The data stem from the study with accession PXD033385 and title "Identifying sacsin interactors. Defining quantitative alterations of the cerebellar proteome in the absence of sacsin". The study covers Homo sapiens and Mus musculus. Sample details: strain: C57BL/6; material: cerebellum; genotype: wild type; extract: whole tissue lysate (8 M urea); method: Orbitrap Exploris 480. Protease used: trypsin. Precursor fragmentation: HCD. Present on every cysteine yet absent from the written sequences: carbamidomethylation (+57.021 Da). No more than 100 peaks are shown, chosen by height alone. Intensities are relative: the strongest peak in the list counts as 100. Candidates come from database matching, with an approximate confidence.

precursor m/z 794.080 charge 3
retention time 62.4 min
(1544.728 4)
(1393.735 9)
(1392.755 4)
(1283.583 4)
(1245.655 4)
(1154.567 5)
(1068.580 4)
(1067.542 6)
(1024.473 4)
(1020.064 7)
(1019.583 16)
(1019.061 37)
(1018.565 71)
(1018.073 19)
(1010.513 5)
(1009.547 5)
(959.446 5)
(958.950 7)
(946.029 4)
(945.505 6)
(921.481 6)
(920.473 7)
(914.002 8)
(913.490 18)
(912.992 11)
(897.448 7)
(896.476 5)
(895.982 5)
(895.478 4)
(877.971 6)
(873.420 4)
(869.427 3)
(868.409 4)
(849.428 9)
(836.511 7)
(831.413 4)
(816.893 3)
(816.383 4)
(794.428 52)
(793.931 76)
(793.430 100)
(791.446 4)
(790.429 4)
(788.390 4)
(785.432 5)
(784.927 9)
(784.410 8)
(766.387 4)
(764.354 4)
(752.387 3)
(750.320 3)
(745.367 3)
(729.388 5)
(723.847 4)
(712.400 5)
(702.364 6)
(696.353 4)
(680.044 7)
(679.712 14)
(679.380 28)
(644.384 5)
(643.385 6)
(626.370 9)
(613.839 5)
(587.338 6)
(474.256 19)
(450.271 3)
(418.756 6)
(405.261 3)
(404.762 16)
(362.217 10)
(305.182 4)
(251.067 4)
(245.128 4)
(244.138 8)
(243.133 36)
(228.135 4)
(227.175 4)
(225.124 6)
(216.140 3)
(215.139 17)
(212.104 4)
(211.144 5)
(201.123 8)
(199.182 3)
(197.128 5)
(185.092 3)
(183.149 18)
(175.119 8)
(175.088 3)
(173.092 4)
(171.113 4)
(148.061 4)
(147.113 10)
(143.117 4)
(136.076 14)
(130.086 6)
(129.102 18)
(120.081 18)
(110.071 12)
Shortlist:
- KRNLNPIFNESFAFDIPTEK (0.99)
Modified residues: none | Formula: C109H166N28O32 | Share of listed intensity explained: 17% | Precursor neutral mass: 2379.218 Da | Order not fixed by the main ion series: K1-N5, F8-E10, P17-E19
Matched peaks: 120.081 is Imm-F, 129.102 is y(1)-H2O, 130.086 is y(1)-NH3, 147.113 is y(1), 305.182 is b(5)-NH3^2, 362.217 is b(6)^2, 418.756 is b(7)^2, 474.256 is y(4), 587.338 is y(5), 613.839 is b(10)^2, 626.370 is b(5), 702.364 is y(6), 764.354 is y(13)-NH3^2, 831.413 is y(7)-H2O, 836.511 is b(7), 849.428 is y(7), 869.427 is y(15)-NH3^2, 897.448 is b(15)^2, 920.473 is y(8), 921.481 is y(8) iso1, 1067.542 is y(9), 1154.567 is y(10), 1544.728 is y(13)